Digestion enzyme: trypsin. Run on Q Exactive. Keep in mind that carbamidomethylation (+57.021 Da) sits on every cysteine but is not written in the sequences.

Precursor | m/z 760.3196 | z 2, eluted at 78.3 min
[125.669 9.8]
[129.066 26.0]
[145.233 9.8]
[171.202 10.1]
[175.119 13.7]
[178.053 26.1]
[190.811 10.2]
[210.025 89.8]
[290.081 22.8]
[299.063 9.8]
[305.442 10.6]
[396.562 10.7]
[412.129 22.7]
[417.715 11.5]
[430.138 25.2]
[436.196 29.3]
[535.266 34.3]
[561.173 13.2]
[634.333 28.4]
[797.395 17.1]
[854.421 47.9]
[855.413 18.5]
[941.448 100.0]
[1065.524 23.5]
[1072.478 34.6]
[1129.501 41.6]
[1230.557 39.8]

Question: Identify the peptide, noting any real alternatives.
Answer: ECTGMSGYVVTCR
Estimated confidence: confident, 99%
Runners-up: none

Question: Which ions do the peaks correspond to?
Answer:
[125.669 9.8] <unassigned>
[129.066 26.0] <unassigned>
[145.233 9.8] <unassigned>
[171.202 10.1] <unassigned>
[175.119 13.7] <y1+>
[178.053 26.1] <unassigned>
[190.811 10.2] <unassigned>
[210.025 89.8] <unassigned>
[290.081 22.8] <b2+>
[299.063 9.8] <unassigned>
[305.442 10.6] <unassigned>
[396.562 10.7] <unassigned>
[412.129 22.7] <unassigned>
[417.715 11.5] <unassigned>
[430.138 25.2] <b4-H2O+>
[436.196 29.3] <y3+>
[535.266 34.3] <y4+>
[561.173 13.2] <b5-H2O+>
[634.333 28.4] <y5+>
[797.395 17.1] <y6+>
[854.421 47.9] <y7+>
[855.413 18.5] <unassigned>
[941.448 100.0] <y8+>
[1065.524 23.5] <unassigned>
[1072.478 34.6] <unassigned>
[1129.501 41.6] <y10+>
[1230.557 39.8] <y11+>

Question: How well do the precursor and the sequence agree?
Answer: The expected m/z is 760.3205, making the error -1.2 ppm.

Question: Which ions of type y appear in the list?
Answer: y1, y3, y4, y5, y6, y7, y8, y10 and y11.